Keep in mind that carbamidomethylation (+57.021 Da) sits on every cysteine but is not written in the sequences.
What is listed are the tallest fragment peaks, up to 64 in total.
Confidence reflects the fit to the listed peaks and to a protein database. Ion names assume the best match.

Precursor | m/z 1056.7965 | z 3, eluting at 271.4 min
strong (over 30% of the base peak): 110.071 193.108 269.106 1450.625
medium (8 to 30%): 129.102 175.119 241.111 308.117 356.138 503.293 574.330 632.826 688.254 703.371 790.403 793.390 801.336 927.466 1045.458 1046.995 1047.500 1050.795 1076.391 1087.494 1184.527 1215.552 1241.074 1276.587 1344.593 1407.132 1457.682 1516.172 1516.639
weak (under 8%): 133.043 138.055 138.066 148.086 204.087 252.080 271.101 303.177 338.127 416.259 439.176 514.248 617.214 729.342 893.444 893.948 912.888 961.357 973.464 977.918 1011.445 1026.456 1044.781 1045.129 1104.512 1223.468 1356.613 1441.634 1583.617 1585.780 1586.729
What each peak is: 175.119 = y1 +R, 303.177 = y2 +Q, 416.259 = y3 +L, 503.293 = y4 +S, 574.330 = y5 +A, 703.371 = y6 +E, 790.403 = y7 +S, 927.466 = y8 +H, 1087.494 = y9 +C, 1215.552 = y10 +Q, 1344.593 = y11 +E, 1457.682 = y12 +L, 729.342 = y12^2, 1585.780 = y13 +K, 793.390 = y13^2, 893.444 = y15^2 +SL, 973.464 = y16^2 +C, 1046.995 = y17^2 +F, 1104.512 = y18^2 +D, 1184.527 = y19^2 +C, 1241.074 = y20^2 +L, 1276.587 = y21^2 +A, 1356.613 = y22^2 +C, 1407.132 = y23^2 +T, 1516.172 = y25^2 +MS, 269.106 = b2 +HM, 356.138 = b3 +S, 617.214 = b5 +TC, 688.254 = b6 +A, 801.336 = b7 +L, 1076.391 = b9 +CD, 1223.468 = b10 +F, 1583.617 = b13 +CSL, 912.888 = b15^2 +KL, 1441.634 = y24-18^2, 338.127 = b3-18, 439.176 = b4-18, 241.111 = a2, 1050.795 = parent-18^3, 110.071 = immonium H, 133.043 = immonium C(cam), 893.948 = y15^2+i, 1047.500 = y17^2+i
Candidate peptides: {"HMSTCALCDFCSLKLEQCHSEASLQR": 0.99}
Chemical formula: C128H206N40O44S5
Precursor mass error: -1.2 ppm
Protein's organism: Homo sapiens
Neutral mass: 3167.368 Da

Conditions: In terms of species, the sample is from Homo sapiens. Experimental condition: material: ejaculated spermatozoa. The enzyme used for digestion was trypsin. Method used for fragmentation: HCD.